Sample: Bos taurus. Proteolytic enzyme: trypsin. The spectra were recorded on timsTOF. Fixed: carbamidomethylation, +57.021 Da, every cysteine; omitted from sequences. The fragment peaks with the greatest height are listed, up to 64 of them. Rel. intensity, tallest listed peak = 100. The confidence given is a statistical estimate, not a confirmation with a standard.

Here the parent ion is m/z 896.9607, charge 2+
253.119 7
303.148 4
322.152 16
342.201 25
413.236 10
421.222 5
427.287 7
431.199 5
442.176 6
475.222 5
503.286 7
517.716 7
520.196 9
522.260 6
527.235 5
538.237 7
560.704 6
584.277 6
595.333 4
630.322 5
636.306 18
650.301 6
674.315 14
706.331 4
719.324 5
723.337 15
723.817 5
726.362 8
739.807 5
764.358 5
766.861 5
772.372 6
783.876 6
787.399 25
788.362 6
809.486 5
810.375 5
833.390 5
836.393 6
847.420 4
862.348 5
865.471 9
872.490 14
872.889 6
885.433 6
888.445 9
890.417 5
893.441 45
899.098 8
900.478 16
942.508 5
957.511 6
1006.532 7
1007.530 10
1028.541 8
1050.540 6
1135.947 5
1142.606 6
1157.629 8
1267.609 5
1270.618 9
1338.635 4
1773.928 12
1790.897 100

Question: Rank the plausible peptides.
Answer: ILDIANM(ox)LGLSNTVM(ox)R
Est. probability: 99%

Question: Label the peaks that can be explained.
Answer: [(893.441, "y8"), (787.399, "b7"), (342.201, "b3"), (636.306, "y5"), (900.478, "b8"), (322.152, "y2"), (723.337, "y6"), (872.490, "a8"), (413.236, "int(LDIA)"), (888.445, "precursor-NH3 2+"), (726.362, "y13 2+"), (1157.629, "b11"), (1006.532, "y9"), (783.876, "y14 2+"), (522.260, "y4"), (957.511, "b9"), (421.222, "y3"), (1267.609, "y11"), (1338.635, "y12"), (706.331, "y6-NH3")]

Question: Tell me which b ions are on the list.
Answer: b3, b7, b8, b9 and b11.

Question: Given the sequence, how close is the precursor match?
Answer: Calculation gives m/z 896.9684, hence an error of -8.6 ppm.

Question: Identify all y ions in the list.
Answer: y2, y3, y4, y5, y6, y8, y9, y11, y12, y13 and y14.